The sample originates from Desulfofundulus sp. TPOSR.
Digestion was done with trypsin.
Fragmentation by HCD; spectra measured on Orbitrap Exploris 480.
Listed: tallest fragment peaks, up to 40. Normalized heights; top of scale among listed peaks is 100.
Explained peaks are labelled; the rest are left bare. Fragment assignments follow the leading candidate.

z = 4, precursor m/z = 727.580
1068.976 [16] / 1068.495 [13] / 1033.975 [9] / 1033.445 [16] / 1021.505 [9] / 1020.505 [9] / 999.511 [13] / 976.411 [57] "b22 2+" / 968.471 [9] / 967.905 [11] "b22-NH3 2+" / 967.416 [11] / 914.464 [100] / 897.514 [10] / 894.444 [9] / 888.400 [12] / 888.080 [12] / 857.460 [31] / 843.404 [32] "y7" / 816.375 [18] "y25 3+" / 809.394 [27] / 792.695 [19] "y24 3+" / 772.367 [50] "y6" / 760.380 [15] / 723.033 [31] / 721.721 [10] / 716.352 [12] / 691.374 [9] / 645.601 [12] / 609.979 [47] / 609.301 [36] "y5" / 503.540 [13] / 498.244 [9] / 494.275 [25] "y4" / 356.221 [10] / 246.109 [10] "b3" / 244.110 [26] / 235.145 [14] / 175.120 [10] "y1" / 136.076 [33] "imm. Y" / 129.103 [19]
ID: SGTSQAGAQAASSHTGALAGSDLAYDTAFR and a calcium ion in place of two protons (+37.947 Da), position not fixed by the fragments (about even)
Measured neutral mass: 2906.291 Da